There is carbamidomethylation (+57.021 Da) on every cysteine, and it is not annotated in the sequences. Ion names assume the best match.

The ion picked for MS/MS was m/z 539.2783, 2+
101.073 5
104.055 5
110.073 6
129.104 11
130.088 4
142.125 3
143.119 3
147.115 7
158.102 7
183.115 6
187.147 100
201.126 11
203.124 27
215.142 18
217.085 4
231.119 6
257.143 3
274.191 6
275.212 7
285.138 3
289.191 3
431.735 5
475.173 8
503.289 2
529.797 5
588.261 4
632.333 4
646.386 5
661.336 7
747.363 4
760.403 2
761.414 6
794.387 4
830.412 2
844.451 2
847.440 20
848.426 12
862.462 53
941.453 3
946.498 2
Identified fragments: {"101.073": "Q immonium", "104.055": "M immonium", "129.104": "y1-H2O", "130.088": "y1-NH3", "147.115": "y1", "203.124": "a2", "231.119": "b2", "661.336": "y6", "760.403": "y7", "830.412": "y8-NH3", "847.440": "y8"}
Rank 1: MVSVNTQGNK (confidence 0.99)
Modified residues: none | Formula: C43H76N14O16S | Precursor error: +12.6 ppm | Explained intensity: 24% | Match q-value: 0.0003 | Protein match: Protein translocase subunit SecA (secA, A0AAW9JZ44) | Position in protein: 640-649 | Measured neutral mass: 1076.542 Da | Order not shown by the fragments: M1-V2, N5-N9
Probable co-eluting peptide: EVTDEDVAAK, charge 2, m/z 538.77; its peaks: y3 289.191, y5 503.289, y6 632.333, y7 747.363

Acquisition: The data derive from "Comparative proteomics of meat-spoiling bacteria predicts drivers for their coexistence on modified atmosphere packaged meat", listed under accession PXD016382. Conditions of this sample: material: bacterial cells; medium: meat simulation medium; time: exponential growth phase. The digestion used trypsin. Acquired on Q Exactive HF-X with HCD.